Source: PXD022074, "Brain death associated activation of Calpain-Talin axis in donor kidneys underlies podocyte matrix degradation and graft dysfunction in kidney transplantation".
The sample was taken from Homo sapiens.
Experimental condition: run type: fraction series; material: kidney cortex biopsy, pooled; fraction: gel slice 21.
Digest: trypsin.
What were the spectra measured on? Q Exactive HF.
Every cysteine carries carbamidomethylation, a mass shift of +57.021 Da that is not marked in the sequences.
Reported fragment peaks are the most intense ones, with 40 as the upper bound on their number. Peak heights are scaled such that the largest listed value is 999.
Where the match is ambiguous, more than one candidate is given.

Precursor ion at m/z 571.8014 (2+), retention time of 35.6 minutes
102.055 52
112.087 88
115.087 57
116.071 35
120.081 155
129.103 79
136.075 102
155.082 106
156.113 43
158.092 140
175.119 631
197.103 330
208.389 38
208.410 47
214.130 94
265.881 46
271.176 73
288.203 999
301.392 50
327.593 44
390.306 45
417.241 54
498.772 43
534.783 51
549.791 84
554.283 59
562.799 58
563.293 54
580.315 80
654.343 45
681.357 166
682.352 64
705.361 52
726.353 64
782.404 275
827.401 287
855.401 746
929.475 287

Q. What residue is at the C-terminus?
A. The residue is arginine (R).

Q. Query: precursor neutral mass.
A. It is 1141.588 Da, since (m/z − 1.00728) × 2 gives that value.

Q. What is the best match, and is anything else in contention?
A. GRFTTYEIR
Probability: 0.99

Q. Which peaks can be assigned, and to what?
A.
102.06	imm E
112.09	imm R-NH3
120.08	imm F
136.08	imm Y
158.09	y(1)-NH3
175.12	y(1)
197.10	b(2)-NH3
214.13	b(2)
271.18	y(2)-NH3
288.20	y(2)
417.24	y(3)
534.78	y(8)-NH3^2
562.80	precursor-H2O^2
563.29	b(5)
580.32	y(4)
681.36	y(5)
726.35	b(6)
782.40	y(6)
827.40	a(7)
855.40	b(7)
929.48	y(7)

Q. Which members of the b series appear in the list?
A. b2, b5, b6 and b7.

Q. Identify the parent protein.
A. Sorting nexin-3 (SNX3, O60493), residues 44 to 52.

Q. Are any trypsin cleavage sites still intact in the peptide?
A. 1, after R2.

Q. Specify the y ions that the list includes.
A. y1, y2, y3, y4, y5, y6 and y7.